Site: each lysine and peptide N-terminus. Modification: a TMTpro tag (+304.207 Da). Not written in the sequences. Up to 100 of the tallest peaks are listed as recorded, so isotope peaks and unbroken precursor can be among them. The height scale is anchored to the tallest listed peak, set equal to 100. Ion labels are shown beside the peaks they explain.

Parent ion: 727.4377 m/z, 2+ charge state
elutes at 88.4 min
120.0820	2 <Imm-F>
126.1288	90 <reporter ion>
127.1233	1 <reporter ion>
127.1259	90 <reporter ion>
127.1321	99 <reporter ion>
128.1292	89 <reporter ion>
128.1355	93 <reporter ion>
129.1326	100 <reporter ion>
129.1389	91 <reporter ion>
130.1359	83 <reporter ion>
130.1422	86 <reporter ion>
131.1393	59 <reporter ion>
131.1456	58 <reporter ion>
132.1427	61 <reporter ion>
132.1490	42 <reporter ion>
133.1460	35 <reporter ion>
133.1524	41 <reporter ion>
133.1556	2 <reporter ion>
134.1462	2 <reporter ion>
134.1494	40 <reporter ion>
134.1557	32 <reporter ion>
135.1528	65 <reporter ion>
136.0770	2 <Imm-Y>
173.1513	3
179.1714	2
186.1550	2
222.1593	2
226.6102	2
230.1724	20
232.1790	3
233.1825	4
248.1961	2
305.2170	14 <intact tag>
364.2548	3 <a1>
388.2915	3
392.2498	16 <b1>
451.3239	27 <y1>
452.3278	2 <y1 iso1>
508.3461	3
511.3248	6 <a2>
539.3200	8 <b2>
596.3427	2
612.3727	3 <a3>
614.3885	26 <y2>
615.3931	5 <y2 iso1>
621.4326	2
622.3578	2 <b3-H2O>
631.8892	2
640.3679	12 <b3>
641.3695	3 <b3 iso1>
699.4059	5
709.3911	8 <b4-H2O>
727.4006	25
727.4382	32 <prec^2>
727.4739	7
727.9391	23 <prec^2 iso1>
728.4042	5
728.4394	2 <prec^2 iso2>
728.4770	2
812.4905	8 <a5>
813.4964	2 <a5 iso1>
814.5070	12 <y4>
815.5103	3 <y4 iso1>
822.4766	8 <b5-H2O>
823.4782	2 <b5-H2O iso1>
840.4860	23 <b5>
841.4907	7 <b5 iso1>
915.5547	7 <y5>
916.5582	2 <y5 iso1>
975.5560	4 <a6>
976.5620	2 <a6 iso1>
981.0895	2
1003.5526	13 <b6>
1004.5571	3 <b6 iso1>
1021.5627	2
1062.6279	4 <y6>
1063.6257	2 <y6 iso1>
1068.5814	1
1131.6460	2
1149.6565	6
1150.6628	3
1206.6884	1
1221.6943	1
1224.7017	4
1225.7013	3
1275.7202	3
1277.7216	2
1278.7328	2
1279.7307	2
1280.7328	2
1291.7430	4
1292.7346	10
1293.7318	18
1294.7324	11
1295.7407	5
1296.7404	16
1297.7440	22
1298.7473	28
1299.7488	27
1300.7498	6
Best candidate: SFTSLYK
Estimated confidence: 98%
Explained intensity: 85%
Backbone bonds with an ion: 5 of 6
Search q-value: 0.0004
Protein: Centrosomal protein of 170 kDa (Cep170, Q6A065)
Neutral mass: 1452.861 Da
Residues the ladder does not order: S4-L5

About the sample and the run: Taxonomy: Mus musculus. Neocortex tissue fractions run on short gels, in-gel trypsin digestion, TMT 18-plex labelling, pooling, basic pH reverse phase fractionation, nano C18 LC-MS/MS (90 min gradient) in data-dependent HCD mode on an Orbitrap. Experimental condition: run type: fraction series; material: neocortex; fraction: basic pH fraction 30. Digest: trypsin. Mass spectrometer Orbitrap Exploris 480, fragmentation HCD.